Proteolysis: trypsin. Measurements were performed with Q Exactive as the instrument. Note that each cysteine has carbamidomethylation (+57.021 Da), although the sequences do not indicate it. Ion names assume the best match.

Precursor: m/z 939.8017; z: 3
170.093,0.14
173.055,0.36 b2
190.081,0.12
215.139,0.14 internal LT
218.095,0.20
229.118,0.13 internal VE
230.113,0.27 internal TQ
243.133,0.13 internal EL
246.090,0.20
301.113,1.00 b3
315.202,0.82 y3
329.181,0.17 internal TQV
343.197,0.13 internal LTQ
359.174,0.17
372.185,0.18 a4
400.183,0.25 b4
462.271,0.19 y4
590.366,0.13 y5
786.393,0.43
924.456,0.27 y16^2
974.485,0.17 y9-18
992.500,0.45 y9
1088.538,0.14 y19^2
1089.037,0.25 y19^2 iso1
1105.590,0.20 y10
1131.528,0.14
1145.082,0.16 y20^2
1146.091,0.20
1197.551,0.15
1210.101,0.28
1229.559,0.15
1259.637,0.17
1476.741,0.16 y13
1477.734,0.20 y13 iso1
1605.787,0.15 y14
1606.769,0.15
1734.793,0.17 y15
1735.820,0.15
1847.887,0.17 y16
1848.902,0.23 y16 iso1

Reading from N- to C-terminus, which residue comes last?
That is lysine (K).

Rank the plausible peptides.
- GDQVELTQVLEENEQLGTEDKFPAK [very high]

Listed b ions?
b2, b3 and b4.